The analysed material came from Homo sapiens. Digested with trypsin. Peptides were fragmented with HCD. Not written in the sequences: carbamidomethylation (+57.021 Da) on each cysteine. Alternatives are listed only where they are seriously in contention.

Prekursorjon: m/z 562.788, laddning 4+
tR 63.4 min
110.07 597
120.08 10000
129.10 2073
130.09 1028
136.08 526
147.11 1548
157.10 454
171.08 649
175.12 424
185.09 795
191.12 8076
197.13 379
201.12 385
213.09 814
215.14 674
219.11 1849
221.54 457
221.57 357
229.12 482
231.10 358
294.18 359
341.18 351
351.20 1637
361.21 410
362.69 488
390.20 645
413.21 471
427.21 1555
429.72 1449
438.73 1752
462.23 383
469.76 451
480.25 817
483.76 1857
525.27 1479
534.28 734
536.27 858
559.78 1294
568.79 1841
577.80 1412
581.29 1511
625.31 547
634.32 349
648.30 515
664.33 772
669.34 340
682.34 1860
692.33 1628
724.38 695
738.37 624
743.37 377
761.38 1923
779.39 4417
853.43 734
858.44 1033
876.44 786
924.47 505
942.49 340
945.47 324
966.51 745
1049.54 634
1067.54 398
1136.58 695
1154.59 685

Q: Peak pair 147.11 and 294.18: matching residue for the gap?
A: Between the peaks lies a gap of 147.07, matching phenylalanine (F), for which the residue mass is 147.07.

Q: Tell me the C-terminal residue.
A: Lysine, written K.

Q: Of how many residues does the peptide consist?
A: Number of residues: 20.

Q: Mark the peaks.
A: y1 +K (147.11), y2 +F (294.18), y3 +G (351.20), y4 +E (480.25), y5 +T (581.29), y6 +T (682.34), y7 +P (779.39), y7²⁺ (390.20), y8 +P (876.44), y8²⁺ (438.73), b2 +AF (219.11), b8 (942.49), b9²⁺ +E (536.27), y1-H2O (129.10), y1-NH3 (130.09), y4-H2O (462.23), y6-H2O (664.33), y7-H2O (761.38), y8-H2O (858.44), y8-H2O²⁺ (429.72), y9-H2O (945.47), b7-H2O²⁺ (413.21), b8-H2O (924.47), b11-H2O²⁺ (634.32), a2 (191.12), int. SP-CO (157.10), int. SP (185.09), int. LT-H2O (197.13), int. VE-CO (201.12), int. PD (213.09), int. LT (215.14), int. VE (229.12), int. TE (231.10), int. PDKFH (625.31), int. PDKFHV (724.38), imm. H (110.07), imm. F (120.08)

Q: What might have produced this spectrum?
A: AFPDKFHVELTSPPTTEGFK (high, 99%)

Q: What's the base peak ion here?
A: Ion: imm. F. m/z: 120.08. Corresponds to the immonium ion of phenylalanine.